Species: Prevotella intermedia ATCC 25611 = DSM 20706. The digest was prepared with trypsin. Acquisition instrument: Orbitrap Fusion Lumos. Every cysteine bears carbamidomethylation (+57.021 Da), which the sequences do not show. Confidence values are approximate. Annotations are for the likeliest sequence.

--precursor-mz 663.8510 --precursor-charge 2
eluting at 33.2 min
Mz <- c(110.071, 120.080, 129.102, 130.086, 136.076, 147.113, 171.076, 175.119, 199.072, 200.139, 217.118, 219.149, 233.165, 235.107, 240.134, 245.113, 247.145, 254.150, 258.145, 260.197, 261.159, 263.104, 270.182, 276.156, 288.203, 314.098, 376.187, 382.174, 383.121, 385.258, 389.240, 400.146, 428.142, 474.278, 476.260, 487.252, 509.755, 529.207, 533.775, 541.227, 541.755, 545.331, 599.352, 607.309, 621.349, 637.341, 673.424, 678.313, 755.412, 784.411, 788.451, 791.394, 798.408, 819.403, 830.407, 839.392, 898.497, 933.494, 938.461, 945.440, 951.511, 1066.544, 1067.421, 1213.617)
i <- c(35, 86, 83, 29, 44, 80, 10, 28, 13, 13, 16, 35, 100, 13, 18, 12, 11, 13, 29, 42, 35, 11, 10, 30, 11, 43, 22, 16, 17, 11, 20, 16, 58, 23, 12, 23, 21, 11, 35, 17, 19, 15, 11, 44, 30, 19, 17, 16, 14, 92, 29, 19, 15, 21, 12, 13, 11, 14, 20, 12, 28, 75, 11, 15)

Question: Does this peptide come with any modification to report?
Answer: None to report.

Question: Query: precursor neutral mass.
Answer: The neutral mass is 1325.687 Da, from (m/z − 1.00728) × 2.

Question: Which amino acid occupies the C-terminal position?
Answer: Residue: lysine (K).

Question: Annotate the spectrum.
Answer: y1 +K at 147.113 | y2 +E at 276.156 | y3 +I at 389.240 | y5 +GV at 545.331 | y6 +K at 673.424 | y7 +D at 788.451 | y8 +Y at 951.511 | y8 2+ at 476.260 | y9 +D at 1066.544 | y9 2+ at 533.775 | y10 +F at 1213.617 | y10 2+ at 607.309 | b2 +LF at 261.159 | b3 +D at 376.187 | b7 at 839.392 | b8 +V at 938.461 | y1-H2O at 129.102 | y1-NH3 at 130.086 | y2-H2O at 258.145 | a2 at 233.165 | internal-FD-CO at 235.107 | internal-FD at 263.104 | internal-GVI at 270.182 | imm. F at 120.080 | imm. Y at 136.076

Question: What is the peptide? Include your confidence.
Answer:
* LFDYDKGVIEK 99%

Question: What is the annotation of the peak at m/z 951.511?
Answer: m/z 951.511, ion y8, the last 8 residues (YDKGVIEK), charge 1+.

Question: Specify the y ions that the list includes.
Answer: y1, y2, y3, y5, y6, y7, y8, y9 and y10.